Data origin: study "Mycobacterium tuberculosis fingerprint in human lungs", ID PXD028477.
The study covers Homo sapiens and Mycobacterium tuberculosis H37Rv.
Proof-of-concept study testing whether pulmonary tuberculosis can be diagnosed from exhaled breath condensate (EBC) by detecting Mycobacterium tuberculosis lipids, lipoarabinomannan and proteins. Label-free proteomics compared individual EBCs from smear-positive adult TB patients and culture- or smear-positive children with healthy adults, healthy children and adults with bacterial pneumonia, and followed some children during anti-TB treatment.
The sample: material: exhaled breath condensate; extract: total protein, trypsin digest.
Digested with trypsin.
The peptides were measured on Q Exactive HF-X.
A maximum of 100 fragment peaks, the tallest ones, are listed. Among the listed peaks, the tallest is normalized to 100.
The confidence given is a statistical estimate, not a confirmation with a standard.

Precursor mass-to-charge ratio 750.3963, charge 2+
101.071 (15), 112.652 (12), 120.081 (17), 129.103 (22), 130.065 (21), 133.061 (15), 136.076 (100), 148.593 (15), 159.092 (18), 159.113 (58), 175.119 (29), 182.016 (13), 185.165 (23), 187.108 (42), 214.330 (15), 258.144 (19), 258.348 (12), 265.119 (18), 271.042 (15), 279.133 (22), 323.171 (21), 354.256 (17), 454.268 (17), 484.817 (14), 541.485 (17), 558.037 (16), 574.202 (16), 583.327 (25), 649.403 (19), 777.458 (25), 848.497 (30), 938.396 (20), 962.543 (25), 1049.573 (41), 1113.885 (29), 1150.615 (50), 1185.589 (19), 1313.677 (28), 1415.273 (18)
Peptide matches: {"SVYTSNAQLVVYR": 0.99}
Mods: none | Elemental formula: C67H106N18O21 | Mass error: +0.0 ppm | Matched intensity: 51% | Bonds covered: 8 of 12 | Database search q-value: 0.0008 | Protein match: Proline-rich 28 kDa antigen (mtc28, P9WIM9) | Protein positions: 160-172 | Taxon: Mycobacterium tuberculosis | Neutral mass: 1498.778 Da | Specificity: one end was not made by the enzyme | Residues whose order the peaks leave open: S1-V2, L9-Y12
Labelled peaks: immonium Y = 136.076, a2 = 159.113, y10 = 1150.615, b2 = 187.108, y9 = 1049.573, y7 = 848.497, y1 = 175.119, y11 = 1313.677, y6 = 777.458, y8 = 962.543, y5 = 649.403, int(YT) = 265.119, immonium Q = 101.071